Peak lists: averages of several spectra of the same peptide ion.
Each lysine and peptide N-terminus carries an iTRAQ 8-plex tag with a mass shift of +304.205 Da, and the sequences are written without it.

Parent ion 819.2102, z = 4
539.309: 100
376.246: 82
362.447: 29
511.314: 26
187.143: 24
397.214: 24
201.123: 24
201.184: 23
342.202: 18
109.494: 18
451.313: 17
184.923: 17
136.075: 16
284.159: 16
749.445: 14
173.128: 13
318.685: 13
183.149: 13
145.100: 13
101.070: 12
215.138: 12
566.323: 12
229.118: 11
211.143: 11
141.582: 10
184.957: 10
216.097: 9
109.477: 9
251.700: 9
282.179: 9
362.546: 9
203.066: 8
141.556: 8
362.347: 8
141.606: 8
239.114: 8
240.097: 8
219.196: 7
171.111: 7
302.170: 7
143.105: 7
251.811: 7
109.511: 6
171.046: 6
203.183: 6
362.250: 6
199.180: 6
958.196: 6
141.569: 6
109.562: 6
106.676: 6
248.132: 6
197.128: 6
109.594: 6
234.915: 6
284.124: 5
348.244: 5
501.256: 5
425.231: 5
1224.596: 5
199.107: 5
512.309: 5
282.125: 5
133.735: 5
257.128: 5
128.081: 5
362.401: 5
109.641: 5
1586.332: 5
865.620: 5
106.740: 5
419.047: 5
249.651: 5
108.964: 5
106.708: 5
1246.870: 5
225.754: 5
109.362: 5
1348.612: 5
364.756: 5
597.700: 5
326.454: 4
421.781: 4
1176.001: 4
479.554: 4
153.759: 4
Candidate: AYPLADSQLSITILDLVQQATNYK
Assignment confidence: 0.60
Alternatives: none in contention
Explained peaks: 101.070 imm(Q); 136.075 imm(Y); 282.179 int. PLA; 284.159 int. SIT-H2O; 302.170 int. SIT; 342.202 int. ILD; 348.244 a1+; 376.246 b1+; 397.214 int. PLAD; 451.313 y1+; 511.314 a2+; 512.309 a2+ isotope; 539.309 b2+; 749.445 b4+

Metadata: The specimen is from Arabidopsis thaliana. Fragmentation | HCD.